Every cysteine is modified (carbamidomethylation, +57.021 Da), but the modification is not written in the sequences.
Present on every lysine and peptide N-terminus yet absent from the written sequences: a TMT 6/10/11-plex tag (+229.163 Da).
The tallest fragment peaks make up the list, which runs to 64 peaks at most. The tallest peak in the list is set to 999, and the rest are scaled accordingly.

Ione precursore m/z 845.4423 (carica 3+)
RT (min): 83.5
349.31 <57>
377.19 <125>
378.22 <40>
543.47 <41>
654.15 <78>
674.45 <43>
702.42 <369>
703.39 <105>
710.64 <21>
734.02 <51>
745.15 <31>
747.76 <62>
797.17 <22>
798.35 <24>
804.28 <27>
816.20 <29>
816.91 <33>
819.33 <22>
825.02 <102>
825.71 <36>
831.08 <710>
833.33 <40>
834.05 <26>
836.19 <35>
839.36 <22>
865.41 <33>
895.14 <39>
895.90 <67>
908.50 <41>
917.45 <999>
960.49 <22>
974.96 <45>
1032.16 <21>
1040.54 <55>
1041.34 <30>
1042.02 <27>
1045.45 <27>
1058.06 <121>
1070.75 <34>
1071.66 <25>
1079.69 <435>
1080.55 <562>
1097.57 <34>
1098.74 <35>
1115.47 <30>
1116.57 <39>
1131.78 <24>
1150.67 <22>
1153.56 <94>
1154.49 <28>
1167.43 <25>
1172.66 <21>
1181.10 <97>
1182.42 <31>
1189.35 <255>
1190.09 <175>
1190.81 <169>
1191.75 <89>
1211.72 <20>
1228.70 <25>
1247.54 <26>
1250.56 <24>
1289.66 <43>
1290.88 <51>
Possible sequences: unidentified

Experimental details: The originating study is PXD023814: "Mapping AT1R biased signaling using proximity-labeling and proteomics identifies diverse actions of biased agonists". Species: Homo sapiens. Experimental condition: material: cells (streptavidin-enriched proximity-labeled proteins); genotype: doxycycline-inducible AT1R-APEX overexpression; extract: biotin-streptavidin enrichment; method: TMT multiplexed labeling, Orbitrap. The enzyme used for digestion was trypsin. These are CID spectra. The fragment scans are low resolution (about ±0.5 m/z).